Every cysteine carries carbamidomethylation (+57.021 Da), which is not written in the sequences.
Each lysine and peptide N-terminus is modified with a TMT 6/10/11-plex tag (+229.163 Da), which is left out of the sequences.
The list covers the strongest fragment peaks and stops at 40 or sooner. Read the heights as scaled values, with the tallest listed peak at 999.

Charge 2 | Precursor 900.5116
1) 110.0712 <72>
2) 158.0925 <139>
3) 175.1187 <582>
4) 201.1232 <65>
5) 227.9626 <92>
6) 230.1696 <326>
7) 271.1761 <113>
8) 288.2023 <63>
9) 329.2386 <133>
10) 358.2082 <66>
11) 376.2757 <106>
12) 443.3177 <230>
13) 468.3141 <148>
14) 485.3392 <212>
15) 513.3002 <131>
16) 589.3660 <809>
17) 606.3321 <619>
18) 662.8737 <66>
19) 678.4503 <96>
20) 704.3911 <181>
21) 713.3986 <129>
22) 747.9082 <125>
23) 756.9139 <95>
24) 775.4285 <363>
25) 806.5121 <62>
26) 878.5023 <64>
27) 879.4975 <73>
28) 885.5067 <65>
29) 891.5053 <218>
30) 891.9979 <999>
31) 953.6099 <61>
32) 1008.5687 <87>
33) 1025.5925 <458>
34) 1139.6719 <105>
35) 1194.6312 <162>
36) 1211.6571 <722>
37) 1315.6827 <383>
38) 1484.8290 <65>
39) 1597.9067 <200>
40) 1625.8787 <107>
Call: VRPLQSDADLTSLR (high)
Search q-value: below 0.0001
Taxon: Drosophila melanogaster
Order taken from the database: P3-D7
Annotation: y1-NH3 = 158.09, y1 = 175.12, SL internal = 201.12, whole tag = 230.17, y2-NH3 = 271.18, y2 = 288.20, b1 = 329.24, y3-NH3 = 358.21, b2-NH3 = 468.31, b2 = 485.34, b7++ = 513.30, y5 = 589.37, b9++ = 606.33, b10++ = 662.87, b4-NH3 = 678.45, y6 = 704.39, b11++ = 713.40, b12-H2O++ = 747.91, b12++ = 756.91, y7 = 775.43, b5-NH3 = 806.51, precursor-H2O++ = 891.51, precursor-NH3++ = 892.00, b7-NH3 = 1008.57, b7 = 1025.59, b9-NH3 = 1194.63, b9 = 1211.66, y12 = 1315.68

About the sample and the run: Organism: Drosophila melanogaster. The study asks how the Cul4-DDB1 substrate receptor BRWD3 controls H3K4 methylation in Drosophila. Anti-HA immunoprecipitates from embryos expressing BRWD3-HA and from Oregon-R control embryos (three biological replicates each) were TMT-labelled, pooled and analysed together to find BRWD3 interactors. Conditions of this sample: material: embryos; time: 18-24 h after egg laying; extract: anti-HA immunoprecipitation; mixed conditions: BRWD3-HA IP and Oregon-R control IP, 3 replicates each. Proteolytic enzyme: trypsin. The instrument in this experiment was Orbitrap Fusion; ions were fragmented by HCD.